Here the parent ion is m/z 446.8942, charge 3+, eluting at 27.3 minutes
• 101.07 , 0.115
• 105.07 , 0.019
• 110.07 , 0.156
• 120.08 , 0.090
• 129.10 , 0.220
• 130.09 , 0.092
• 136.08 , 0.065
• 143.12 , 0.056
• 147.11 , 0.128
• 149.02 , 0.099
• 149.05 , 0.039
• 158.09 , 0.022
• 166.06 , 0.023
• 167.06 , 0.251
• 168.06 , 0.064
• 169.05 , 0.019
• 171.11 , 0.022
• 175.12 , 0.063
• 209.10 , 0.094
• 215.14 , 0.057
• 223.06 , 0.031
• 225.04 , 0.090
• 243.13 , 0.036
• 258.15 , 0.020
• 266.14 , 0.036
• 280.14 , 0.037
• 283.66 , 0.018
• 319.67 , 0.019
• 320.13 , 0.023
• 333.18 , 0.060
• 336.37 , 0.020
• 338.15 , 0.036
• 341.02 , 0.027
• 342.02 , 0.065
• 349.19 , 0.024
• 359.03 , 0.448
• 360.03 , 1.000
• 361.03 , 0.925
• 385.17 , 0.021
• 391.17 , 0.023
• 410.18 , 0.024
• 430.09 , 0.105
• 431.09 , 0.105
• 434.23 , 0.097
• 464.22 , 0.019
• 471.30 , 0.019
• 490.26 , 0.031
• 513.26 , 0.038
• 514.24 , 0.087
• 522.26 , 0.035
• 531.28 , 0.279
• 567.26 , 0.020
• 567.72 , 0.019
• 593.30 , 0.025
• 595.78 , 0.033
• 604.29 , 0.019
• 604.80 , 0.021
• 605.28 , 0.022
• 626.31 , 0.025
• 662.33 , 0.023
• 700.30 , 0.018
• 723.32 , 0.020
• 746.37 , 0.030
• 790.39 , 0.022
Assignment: IEAHAASQPTGEK
Assignment confidence: 99%
Modified residues: none
Formula: C56H91N17O21
Backbone bonds with an ion: 8 of 12
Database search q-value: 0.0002
Precursor neutral mass: 1337.661 Da
Annotation: 147.11 is y1 | 333.18 is y3 | 434.23 is y4 | 531.28 is y5 | 266.14 is y5++ | 746.37 is y7 | 513.26 is y10++ | 243.13 is b2 | 522.26 is b5 | 593.30 is b6 | 129.10 is y1-H2O | 130.09 is y1-NH3 | 258.15 is y2-H2O | 209.10 is y4-NH3++ | 604.29 is y12-H2O++ | 662.33 is b7-H2O | 790.39 is b8-H2O | 215.14 is a2 | 280.14 is internal AHA | 320.13 is internal EAH-H2O | 338.15 is internal EAH | 385.17 is internal PTGE | 101.07 is imm. Q | 110.07 is imm. H

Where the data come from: The sample under study is from Mus musculus. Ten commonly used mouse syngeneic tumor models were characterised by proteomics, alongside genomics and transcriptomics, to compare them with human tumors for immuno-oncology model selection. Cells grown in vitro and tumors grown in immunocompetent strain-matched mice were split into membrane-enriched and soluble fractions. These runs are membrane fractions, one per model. Protease for the digest: trypsin. Acquisition: HCD on Q Exactive.